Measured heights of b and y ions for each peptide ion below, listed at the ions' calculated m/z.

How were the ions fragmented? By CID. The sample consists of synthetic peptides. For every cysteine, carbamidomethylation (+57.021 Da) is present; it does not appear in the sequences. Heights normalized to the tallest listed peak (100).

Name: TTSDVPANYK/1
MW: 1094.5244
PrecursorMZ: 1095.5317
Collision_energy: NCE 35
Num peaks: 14
310.176 1 y2
405.162 1 b4
424.219 7 y3
495.256 2 y4
504.230 2 b5
592.309 100 y5
601.283 1 b6
672.320 1 b7
691.377 41 y6
786.363 2 b8
806.404 4 y7
893.436 8 y8
949.426 9 b9
994.484 1 y9

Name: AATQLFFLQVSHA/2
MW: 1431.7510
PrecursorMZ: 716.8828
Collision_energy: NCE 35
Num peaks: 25
227.114 21 y2
244.129 2 b3
314.146 14 y3
372.188 4 b4
401.216 9 y7++
413.214 29 y4
485.272 26 b5
531.293 2 y9++
541.273 39 y5
595.322 6 y10++
632.340 32 b6
645.846 29 y11++
654.357 41 y6
672.359 35 b12++
681.364 8 y12++
779.409 17 b7
801.425 63 y7
892.493 33 b8
948.494 100 y8
1020.551 27 b9
1061.578 28 y9
1119.620 23 b10
1189.636 10 y10
1206.652 60 b11
1290.684 2 y11

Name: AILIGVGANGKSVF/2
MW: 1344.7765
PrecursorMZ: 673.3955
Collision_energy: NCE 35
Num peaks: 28
265.155 5 y2
298.213 8 b3
352.187 3 y3
411.297 8 b4
439.740 1 y9++
468.251 4 y10++
468.318 4 b5
480.282 2 y4
497.806 4 b11++
537.303 7 y5
541.322 47 b12++
567.386 42 b6
590.856 100 b13++
624.408 5 b7
637.877 1 y13++
651.346 10 y6
695.445 6 b8
722.383 6 y7
779.405 25 y8
809.488 6 b9
866.509 2 b10
878.473 5 y9
935.495 18 y10
994.604 14 b11
1048.579 6 y11
1081.636 41 b12
1161.663 2 y12
1180.705 23 b13

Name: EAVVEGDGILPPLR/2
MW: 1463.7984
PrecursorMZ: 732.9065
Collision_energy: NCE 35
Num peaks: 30
201.087 1 b2
288.203 1 y2
300.155 2 b3
383.253 1 y7++
385.256 1 y3
399.224 1 b4
469.277 1 y9++
482.309 100 y4
528.266 2 b5
533.798 1 y10++
583.332 1 y11++
585.288 1 b6
595.393 20 y5
632.867 1 y12++
668.385 1 y13++
700.315 2 b7
708.477 1 y6
757.336 1 b8
765.498 4 y7
870.420 14 b9
880.525 2 y8
937.547 10 y9
983.504 63 b10
1066.589 7 y10
1080.557 1 b11
1165.658 4 y11
1177.610 1 b12
1264.726 1 y12
1290.694 1 b13
1335.763 1 y13

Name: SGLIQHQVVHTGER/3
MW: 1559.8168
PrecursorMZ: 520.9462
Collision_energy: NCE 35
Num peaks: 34
175.119 16 y1
181.095 1 y3++
258.145 38 b3
300.148 21 y5++
304.162 2 y2
349.683 6 y6++
361.183 15 y3
371.229 13 b4
382.706 3 b7++
399.217 9 y7++
432.240 13 b8++
462.231 46 y4
463.246 19 y8++
481.775 10 b9++
499.287 10 b5
531.776 53 y9++
550.304 18 b10++
595.805 45 y10++
599.290 56 y5
629.339 3 b12++
636.346 10 b6
652.347 100 y11++
693.860 72 b13++
698.358 22 y6
708.889 15 y12++
737.400 6 y13++
764.405 7 b7
797.426 12 y7
863.473 18 b8
925.485 8 y8
962.542 21 b9
1062.544 1 y9
1099.601 1 b10
1257.670 1 b12

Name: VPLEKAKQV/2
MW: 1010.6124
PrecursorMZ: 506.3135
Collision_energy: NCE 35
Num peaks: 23
197.128 4 b2
223.142 1 y4++
246.145 3 y2
284.179 1 b5++
287.190 1 y5++
310.213 2 b3
319.697 1 b6++
351.711 1 y6++
374.240 2 y3
383.745 2 b7++
408.253 9 y7++
439.255 17 b4
445.277 3 y4
447.774 30 b8++
456.779 100 y8++
567.350 4 b5
573.372 7 y5
638.387 4 b6
702.414 11 y6
766.482 10 b7
815.499 15 y7
894.541 1 b8
912.551 4 y8

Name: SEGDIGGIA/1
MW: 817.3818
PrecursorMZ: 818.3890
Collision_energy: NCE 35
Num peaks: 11
274.103 1 b3
317.182 1 y4
389.130 3 b4
430.266 4 y5
502.214 13 b5
545.293 1 y6
559.236 5 b6
602.314 4 y7
616.257 11 b7
729.341 100 b8
731.357 1 y8

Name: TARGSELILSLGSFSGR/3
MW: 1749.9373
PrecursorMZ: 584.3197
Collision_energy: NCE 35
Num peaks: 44
165.100 1 b3++
173.092 1 b2
175.119 1 y1
232.140 8 y2
237.127 1 b5++
277.140 1 y5++
301.648 1 b6++
305.651 1 y6++
319.172 11 y3
329.193 1 b3
358.190 1 b7++
362.193 1 y7++
386.215 1 b4
405.709 4 y8++
414.732 7 b8++
462.251 9 y9++
466.241 17 y4
471.274 18 b9++
473.247 1 b5
514.790 24 b10++
553.273 24 y5
571.332 46 b11++
575.335 5 y11++
599.843 15 b12++
602.289 1 b6
610.294 100 y6
643.359 26 b13++
683.372 1 y13++
711.883 1 y14++
715.373 4 b7
716.893 17 b14++
723.378 9 y7
760.409 42 b15++
788.920 3 b16++
810.410 11 y8
825.452 1 y16++
828.457 11 b8
923.495 3 y9
941.541 4 b9
1028.573 3 b10
1036.579 1 y10
1141.658 1 b11
1149.663 1 y11
1198.679 1 b12

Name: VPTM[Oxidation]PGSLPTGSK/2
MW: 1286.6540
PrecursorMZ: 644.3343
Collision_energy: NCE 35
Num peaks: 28
197.128 1 b2
234.145 1 y2
291.166 1 y3
298.176 2 b3
301.679 1 y6++
345.195 1 y7++
392.214 1 y4
422.232 6 y9++
445.212 14 b4
489.267 14 y5
495.750 6 y10++
542.264 1 b5
546.274 4 y11++
594.800 48 y12++
599.286 1 b6
602.351 4 y6
686.318 1 b7
689.383 3 y7
746.404 5 y8
799.402 5 b8
843.457 100 y9
896.455 1 b9
990.492 7 y10
997.502 1 b10
1054.524 1 b11
1091.540 11 y11
1141.556 1 b12
1188.593 1 y12

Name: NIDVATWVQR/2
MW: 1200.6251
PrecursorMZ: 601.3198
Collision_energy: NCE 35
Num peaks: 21
175.119 6 y1
228.134 32 b2
303.178 20 y2
343.161 27 b3
345.190 1 y5++
402.246 34 y3
430.243 1 y7++
442.230 41 b4
487.756 3 y8++
513.267 36 b5
544.298 6 y9++
588.325 34 y4
614.314 17 b6
689.373 52 y5
760.410 83 y6
800.394 18 b7
859.478 18 y7
899.462 16 b8
974.505 100 y8
1027.521 14 b9
1087.589 1 y9

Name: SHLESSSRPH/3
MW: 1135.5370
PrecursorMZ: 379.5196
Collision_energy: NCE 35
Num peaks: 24
156.077 3 y1
225.098 50 b2
234.116 1 b4++
248.635 2 y4++
253.130 6 y2
277.632 1 b5++
292.151 4 y5++
321.148 1 b6++
335.667 26 y6++
338.182 11 b3
400.188 9 y7++
409.231 3 y3
442.715 11 b8++
456.730 100 y8++
467.225 9 b4
491.241 7 b9++
496.263 14 y4
525.260 2 y9++
554.257 3 b5
583.295 6 y5
641.289 1 b6
670.327 26 y6
799.369 1 y7
884.422 1 b8

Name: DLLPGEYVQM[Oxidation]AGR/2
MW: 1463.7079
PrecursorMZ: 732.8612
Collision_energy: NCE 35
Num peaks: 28
229.118 2 b2
232.140 1 y2
303.178 1 y3
339.174 1 y6++
342.202 3 b3
420.705 1 y7++
439.255 1 b4
450.213 1 y4
485.227 1 y8++
496.277 1 b5
513.737 1 y9++
562.264 100 y10++
578.271 3 y5
618.806 14 y11++
625.319 2 b6
675.348 1 y12++
677.340 2 y6
788.383 1 b7
840.403 3 y7
887.451 2 b8
969.446 1 y8
1015.509 1 b9
1026.467 1 y9
1123.520 22 y10
1162.545 1 b10
1233.582 1 b11
1236.604 1 y11
1290.604 1 b12

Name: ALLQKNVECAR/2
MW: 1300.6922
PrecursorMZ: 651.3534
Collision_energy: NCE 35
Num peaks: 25
185.128 2 b2
246.156 2 y2
298.213 10 b3
384.242 1 b7++
406.187 26 y3
426.271 9 b4
438.721 9 y7++
502.751 11 y8++
528.779 1 b9++
535.229 29 y4
554.366 5 b5
559.293 71 y9++
564.298 3 b10++
615.835 14 y10++
634.298 37 y5
668.409 5 b6
748.341 100 y6
767.477 10 b7
876.436 62 y7
896.520 12 b8
1004.494 26 y8
1056.551 2 b9
1117.578 8 y9
1127.588 3 b10
1230.662 1 y10

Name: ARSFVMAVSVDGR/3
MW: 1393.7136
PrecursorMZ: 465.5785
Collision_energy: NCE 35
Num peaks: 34
158.092 1 b3++
174.087 1 y3++
175.119 3 y1
223.622 1 y4++
228.146 1 b2
232.140 3 y2
267.138 8 y5++
281.161 1 b5++
315.178 1 b3
316.672 12 y6++
347.167 28 y3
352.190 5 y7++
382.200 27 b7++
417.711 14 y8++
431.734 100 b8++
446.236 36 y4
462.246 1 b4
467.245 1 y9++
475.250 28 b9++
524.784 8 b10++
533.268 61 y5
561.314 5 b5
582.298 7 b11++
584.295 7 y11++
610.808 3 b12++
632.336 19 y6
662.346 1 y12++
692.355 5 b6
703.373 5 y7
763.392 15 b7
834.414 1 y8
862.460 5 b8
933.482 1 y9
949.492 1 b9